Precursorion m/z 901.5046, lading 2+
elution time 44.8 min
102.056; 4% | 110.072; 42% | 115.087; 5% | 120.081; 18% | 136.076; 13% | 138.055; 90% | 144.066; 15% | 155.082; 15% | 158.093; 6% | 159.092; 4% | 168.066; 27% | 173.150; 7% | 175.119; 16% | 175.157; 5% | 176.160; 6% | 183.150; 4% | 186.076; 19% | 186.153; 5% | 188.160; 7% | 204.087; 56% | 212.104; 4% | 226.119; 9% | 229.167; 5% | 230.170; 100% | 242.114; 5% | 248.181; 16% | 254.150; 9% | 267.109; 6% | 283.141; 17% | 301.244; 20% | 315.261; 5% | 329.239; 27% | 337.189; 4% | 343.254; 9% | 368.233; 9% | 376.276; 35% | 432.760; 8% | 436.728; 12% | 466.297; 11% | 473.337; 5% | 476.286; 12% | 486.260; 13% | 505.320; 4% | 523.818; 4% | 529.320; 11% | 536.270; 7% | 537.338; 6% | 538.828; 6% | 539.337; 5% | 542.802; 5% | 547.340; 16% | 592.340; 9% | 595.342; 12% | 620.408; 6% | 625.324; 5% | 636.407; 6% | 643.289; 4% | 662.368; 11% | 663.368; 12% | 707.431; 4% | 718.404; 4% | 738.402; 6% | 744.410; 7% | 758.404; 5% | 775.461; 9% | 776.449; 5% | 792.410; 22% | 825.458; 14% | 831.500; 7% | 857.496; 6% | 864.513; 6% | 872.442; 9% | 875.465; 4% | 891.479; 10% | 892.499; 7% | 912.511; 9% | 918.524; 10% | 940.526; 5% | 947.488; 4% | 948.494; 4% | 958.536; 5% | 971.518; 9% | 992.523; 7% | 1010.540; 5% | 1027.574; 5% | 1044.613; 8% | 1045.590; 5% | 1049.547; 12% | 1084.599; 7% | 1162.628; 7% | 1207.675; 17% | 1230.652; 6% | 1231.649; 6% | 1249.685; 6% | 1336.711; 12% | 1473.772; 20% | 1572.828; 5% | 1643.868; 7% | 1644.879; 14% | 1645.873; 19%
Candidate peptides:
  (+229.16)-VHEYNVLLETLSR - high, 99%
Modifications: a TMT 6/10/11-plex tag on the N-terminus
Elemental formula: C78[13C]4H133N20[15N]O24
Calculated monoisotopic mass: 1800.9937 Da
Error: +0.5 ppm
Intensity explained: 34%
From protein: Alpha-2-macroglobulin receptor-associated protein (LRPAP1, P30533)
Position in protein: 183-195
Precursor neutral mass: 1800.995 Da
Order not shown by the fragments: L8-E9, T10-S12
Annotated peaks:
- y1, 175.119
- y4, 476.286
- y6, 718.404
- y7, 831.500
- y9, 1044.613
- y10, 1207.675
- y11, 1336.711
- y12, 1473.772
- b1, 329.239
- b2, 466.297
- b3, 595.342
- b4, 758.404
- b5, 872.442
- b6, 971.518
- b6^2, 486.260
- b7, 1084.599
- b7^2, 542.802
- y1-NH3, 158.093
- y9-NH3, 1027.574
- a1, 301.244
- p-H2O^2, 892.499
- imm. E, 102.056
- imm. H, 110.072
- imm. Y, 136.076
- cleaved tag, 230.170

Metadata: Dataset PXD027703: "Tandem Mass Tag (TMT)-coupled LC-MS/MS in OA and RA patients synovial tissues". This sample is of Homo sapiens origin. Experimental condition: run type: fraction series; material: synovial tissue; mixed groups: rheumatoid arthritis pools and osteoarthritis pools; extract: high pH reversed-phase peptide fraction. Proteins were proteolysed with trypsin. Run on Q Exactive, fragmented with HCD.